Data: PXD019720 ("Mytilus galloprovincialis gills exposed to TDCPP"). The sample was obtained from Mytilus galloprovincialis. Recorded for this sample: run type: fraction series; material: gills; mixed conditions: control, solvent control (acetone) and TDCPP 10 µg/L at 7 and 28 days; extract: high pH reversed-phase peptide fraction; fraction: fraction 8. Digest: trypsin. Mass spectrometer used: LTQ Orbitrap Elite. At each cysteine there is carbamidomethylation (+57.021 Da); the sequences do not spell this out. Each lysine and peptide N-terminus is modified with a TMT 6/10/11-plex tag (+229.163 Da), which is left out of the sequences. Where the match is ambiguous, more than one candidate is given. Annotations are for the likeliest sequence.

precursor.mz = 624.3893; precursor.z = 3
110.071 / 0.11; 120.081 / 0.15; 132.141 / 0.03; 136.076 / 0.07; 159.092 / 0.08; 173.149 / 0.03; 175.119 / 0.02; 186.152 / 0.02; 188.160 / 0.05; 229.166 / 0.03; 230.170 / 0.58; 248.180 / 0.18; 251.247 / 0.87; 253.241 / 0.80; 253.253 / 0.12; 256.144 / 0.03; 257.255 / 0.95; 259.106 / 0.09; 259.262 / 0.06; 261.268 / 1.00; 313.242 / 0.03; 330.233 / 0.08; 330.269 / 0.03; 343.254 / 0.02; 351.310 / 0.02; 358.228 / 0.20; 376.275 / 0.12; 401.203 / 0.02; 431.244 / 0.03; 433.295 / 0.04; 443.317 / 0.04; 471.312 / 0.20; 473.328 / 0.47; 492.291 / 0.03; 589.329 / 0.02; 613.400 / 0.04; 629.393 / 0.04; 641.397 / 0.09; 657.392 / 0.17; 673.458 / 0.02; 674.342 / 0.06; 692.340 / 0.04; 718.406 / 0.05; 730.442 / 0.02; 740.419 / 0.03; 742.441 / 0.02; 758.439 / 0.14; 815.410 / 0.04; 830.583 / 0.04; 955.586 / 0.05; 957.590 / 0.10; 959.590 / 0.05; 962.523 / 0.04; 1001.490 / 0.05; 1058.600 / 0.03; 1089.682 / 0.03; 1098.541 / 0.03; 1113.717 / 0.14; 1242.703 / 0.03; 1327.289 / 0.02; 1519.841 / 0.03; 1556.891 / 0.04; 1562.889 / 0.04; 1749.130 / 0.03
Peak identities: y1 +K (376.275), y2 +P (473.328), y3 +K (830.583), y5 +PW (1113.717), b1 +Q (358.228), b2 +L (471.312), b3 +W (657.392), b4 +T (758.439), a1 (330.233), a2 (443.317), a3 (629.393), a4 (730.442), int(PWK) (641.397), int(TPWK) (742.441), imm. W (159.092), tag ion (230.170)
Candidate sequences:
- QLWTPWKPK 99%
Mods: only the fixed ones | Molecular formula: C83[13C]12H146N17[15N]3O18 | Calculated monoisotopic mass: 1870.1438 Da | Bond coverage: 7 of 8 | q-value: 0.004 | Source protein: Phospholipid scramblase (MGAL_10B053115, A0A8B6BU30) | Position in protein: 136-144 | Organism: Mytilus galloprovincialis | Order not shown by the fragments: P5-W6